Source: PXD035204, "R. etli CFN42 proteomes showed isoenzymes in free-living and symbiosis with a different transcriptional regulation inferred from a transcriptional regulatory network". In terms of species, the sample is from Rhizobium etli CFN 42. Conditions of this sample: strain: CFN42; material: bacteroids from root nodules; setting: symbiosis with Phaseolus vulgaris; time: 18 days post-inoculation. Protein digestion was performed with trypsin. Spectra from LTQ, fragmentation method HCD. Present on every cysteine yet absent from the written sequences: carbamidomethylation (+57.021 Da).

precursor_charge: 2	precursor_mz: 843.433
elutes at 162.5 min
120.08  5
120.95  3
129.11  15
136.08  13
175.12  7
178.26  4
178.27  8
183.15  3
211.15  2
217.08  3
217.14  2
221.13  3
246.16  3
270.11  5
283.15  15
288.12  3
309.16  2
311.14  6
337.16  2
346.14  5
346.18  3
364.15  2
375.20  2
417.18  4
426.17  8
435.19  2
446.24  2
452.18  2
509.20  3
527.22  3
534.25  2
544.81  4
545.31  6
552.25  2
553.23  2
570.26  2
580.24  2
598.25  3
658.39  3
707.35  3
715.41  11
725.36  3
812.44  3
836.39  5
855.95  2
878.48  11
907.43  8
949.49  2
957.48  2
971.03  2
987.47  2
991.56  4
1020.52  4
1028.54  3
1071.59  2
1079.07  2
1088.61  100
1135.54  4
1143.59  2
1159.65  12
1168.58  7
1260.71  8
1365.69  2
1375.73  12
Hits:
1) YFDTAPLYGLGLAER | almost certain
Elemental formula: C79H116N18O23
Intensity explained: 70%
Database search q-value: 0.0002
Taxon: Rhizobium etli
Order not fixed by the main ion series: Y1-F2, G11-L12, A13-E14
Ion assignments: 175.12 y1; 375.20 y3; 545.31 y5; 658.39 y6; 715.41 y7; 878.48 y8; 991.56 y9; 1088.61 y10; 544.81 y10++; 1159.65 y11; 1260.71 y12; 1375.73 y13; 311.14 b2; 426.17 b3; 527.22 b4; 598.25 b5; 1071.59 y10-NH3; 509.20 b4-H2O; 580.24 b5-H2O; 283.15 a2; 570.26 a5; 183.15 int PL-CO; 211.15 int PL; 217.08 int DT; 270.11 int DTA-H2O; 288.12 int DTA; 346.14 int FDT-H2O; 364.15 int FDT; 435.19 int FDTA; 120.08 immonium F; 136.08 immonium Y